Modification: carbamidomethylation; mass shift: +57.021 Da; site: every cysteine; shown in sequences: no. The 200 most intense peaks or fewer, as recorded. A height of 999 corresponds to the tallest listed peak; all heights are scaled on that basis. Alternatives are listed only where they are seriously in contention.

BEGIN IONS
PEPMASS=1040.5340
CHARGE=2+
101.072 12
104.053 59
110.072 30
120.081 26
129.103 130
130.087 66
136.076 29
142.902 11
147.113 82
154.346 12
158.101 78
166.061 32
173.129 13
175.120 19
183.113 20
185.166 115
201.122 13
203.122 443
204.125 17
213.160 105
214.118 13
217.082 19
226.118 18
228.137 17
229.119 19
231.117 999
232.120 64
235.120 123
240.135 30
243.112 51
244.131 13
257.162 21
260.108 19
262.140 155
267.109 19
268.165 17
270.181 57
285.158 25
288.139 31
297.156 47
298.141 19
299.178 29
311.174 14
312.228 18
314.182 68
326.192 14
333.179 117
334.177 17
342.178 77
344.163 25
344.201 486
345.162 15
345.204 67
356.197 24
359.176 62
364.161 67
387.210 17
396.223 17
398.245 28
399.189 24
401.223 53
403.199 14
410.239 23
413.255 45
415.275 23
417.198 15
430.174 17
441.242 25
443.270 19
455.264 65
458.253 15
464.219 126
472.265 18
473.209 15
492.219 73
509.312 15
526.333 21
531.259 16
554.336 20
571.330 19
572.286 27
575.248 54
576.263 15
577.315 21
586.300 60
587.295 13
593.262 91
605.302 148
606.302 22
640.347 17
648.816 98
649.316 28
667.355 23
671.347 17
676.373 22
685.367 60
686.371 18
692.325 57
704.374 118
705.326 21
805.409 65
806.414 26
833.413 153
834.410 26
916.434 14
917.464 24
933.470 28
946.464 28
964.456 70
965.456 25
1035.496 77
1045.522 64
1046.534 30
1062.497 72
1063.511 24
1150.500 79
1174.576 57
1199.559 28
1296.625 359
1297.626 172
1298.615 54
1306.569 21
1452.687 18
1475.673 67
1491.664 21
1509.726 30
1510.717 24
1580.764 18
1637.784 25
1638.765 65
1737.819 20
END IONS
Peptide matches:
* MVLVGAGGVPHEQLVEMADK [0.99]
Mods: none
Precursor error: +2.0 ppm
Explained intensity: 68%
Bond coverage: 18 of 19
Neutral mass: 2079.053 Da
Residues whose order the peaks leave open: M1-V2
What each peak is: 101.072 is imm. Q | 104.053 is imm. M | 110.072 is imm. H | 129.103 is y1-H2O | 130.087 is y1-NH3 | 147.113 is y1 | 185.166 is int. VL-CO | 201.122 is int. VE-CO | 203.122 is a2 | 204.125 is a2 13C | 213.160 is int. VL | 214.118 is int. GGV | 229.119 is int. VE | 231.117 is b2 | 232.120 is b2 13C | 235.120 is int. PH | 244.131 is y2-H2O | 262.140 is y2 | 267.109 is int. HE | 270.181 is int. LVG | 285.158 is int. VGAG | 311.174 is int. GGVP | 312.228 is int. VLV | 326.192 is b3-H2O | 333.179 is y3 | 344.201 is b3 | 345.204 is b3 13C | 364.161 is int. PHE | 415.275 is a4 | 443.270 is b4 | 464.219 is y4 | 492.219 is int. PHEQ | 571.330 is b6 | 575.248 is y5-H2O | 593.262 is y5 | 605.302 is int. PHEQL | 606.302 is int. PHEQL 13C | 648.816 is y11++ | 649.316 is y11++ 13C | 667.355 is b8-H2O | 685.367 is b8 | 686.371 is b8 13C | 692.325 is y6 | 704.374 is int. PHEQLV | 805.409 is y7 | 806.414 is y7 13C | 916.434 is y8-NH3 | 933.470 is y8 | 1062.497 is y9 | 1199.559 is y10 | 1296.625 is y11 | 1297.626 is y11 13C | 1452.687 is y13 | 1509.726 is y14 | 1510.717 is y14 13C | 1580.764 is y15 | 1637.784 is y16

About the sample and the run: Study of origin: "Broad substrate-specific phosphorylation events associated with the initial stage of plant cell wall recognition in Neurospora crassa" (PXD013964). Taxon: Neurospora crassa. Conditions of this sample: strain: FGSC 2489; genotype: wild type; medium: Vogel's salts, pre-grown on 2% sucrose; treatment: cellobiose; dose: 0.5%; time: 2 minute. Peptides were produced with trypsin as the protease. Analysis was carried out on Q Exactive.